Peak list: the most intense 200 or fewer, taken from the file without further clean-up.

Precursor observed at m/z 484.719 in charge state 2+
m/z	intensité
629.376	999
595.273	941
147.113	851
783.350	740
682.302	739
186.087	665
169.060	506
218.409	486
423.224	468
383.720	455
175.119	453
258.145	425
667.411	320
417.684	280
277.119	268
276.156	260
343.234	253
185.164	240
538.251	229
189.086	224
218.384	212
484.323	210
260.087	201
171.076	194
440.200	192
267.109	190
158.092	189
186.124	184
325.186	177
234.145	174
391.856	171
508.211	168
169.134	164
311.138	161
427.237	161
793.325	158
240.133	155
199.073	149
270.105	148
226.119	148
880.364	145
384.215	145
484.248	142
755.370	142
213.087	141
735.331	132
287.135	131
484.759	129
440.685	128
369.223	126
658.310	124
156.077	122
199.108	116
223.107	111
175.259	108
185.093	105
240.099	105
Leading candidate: ANTSGDFEK
Match confidence: high
Other contenders: n/a
Mods: none
Chemical formula: C40H61N11O17
Intensity explained: 49%
Bonds covered: 7 of 8
Observed mass: 967.423 Da
Stretches of unproven order: A1-N2
Assignments:
595.273 → y5+
147.113 → y1+
783.350 → y7+
682.302 → y6+
186.087 → b2+
169.060 → b2-NH3+
423.224 → y3+
258.145 → y2-H2O+
277.119 → FE internal
276.156 → y2+
538.251 → y4+
189.086 → TS internal
260.087 → SGD internal
171.076 → TS-H2O internal
440.200 → y8-H2O++
158.092 → a2+
270.105 → b3-NH3+
880.364 → y8-NH3+
287.135 → b3+
440.685 → y8-NH3++

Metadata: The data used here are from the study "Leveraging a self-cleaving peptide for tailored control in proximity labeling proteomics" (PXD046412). The sample comes from Homo sapiens. The protein sample was treated with trypsin for digestion. Spectrometer: Q Exactive HF. Fragment m/z values are singly charged equivalents where a charge could be assigned, and as recorded otherwise.